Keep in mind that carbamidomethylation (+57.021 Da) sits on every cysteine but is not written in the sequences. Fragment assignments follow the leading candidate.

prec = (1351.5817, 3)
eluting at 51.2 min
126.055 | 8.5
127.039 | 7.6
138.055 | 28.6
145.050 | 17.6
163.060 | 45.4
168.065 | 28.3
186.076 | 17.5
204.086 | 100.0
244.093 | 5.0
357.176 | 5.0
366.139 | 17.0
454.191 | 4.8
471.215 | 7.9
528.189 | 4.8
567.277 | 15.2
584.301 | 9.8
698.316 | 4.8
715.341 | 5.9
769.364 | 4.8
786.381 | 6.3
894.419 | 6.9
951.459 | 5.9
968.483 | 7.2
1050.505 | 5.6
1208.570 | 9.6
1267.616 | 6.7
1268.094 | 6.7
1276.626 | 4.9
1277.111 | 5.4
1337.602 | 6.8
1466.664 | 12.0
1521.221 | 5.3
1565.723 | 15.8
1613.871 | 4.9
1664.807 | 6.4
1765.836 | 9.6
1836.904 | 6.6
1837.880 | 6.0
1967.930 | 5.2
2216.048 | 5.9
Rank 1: unknown
Neutral mass: 4051.723 Da

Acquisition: In terms of species, the sample is from Bos taurus. Experimental condition: strain: Holstein; material: rumen epithelium. Proteins were subjected to digestion with trypsin. The peptide ions were fragmented by HCD; the mass spectrometer was Q Exactive HF.